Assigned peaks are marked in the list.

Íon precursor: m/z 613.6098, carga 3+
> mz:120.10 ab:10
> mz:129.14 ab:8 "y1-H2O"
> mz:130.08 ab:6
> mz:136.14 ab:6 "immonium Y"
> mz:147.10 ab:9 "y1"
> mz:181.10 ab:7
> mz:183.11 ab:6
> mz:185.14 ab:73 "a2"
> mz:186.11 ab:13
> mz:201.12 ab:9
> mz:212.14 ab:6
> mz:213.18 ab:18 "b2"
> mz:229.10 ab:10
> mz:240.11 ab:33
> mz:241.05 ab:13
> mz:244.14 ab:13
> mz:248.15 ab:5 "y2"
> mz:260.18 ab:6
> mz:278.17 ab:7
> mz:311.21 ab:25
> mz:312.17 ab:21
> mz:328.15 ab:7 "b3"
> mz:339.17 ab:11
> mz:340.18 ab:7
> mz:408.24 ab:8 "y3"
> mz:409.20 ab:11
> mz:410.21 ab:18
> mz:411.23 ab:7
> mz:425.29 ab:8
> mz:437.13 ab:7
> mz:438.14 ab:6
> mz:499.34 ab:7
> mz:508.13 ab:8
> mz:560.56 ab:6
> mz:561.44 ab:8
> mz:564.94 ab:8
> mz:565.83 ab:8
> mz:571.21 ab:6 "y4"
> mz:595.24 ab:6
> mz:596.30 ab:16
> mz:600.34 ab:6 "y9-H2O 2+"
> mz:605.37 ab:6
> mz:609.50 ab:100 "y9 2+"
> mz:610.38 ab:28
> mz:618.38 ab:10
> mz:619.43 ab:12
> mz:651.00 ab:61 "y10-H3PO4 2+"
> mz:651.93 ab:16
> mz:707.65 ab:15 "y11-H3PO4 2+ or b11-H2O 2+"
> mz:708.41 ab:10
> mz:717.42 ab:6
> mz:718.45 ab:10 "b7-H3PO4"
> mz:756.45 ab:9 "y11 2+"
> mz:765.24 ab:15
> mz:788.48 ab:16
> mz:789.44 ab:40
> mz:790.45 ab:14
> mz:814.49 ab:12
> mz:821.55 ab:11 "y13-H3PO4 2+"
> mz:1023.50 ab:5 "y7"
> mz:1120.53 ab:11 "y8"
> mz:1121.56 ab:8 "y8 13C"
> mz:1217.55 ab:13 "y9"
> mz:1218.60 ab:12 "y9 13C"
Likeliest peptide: VIDLT[Phospho]PPWEHYC[Carbamidomethyl]TK, confident, 99%
Mods: phosphorylation on T5 and carbamidomethylation on C12
Elemental formula: C81H120N19O26PS
Calculated monoisotopic mass: 1837.8110 Da
Precursor error: -1.9 ppm
Intensity explained: 44%
Measured neutral mass: 1837.808 Da

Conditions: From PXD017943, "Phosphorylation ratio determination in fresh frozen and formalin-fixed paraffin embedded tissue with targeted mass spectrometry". Sampled organism(s): Homo sapiens. Conditions of this sample: material: fresh frozen brain tissue; clinical group: normal brain. The instrument was Orbitrap Fusion Lumos. Low-resolution MS/MS; allow 0.5 m/z on fragment masses.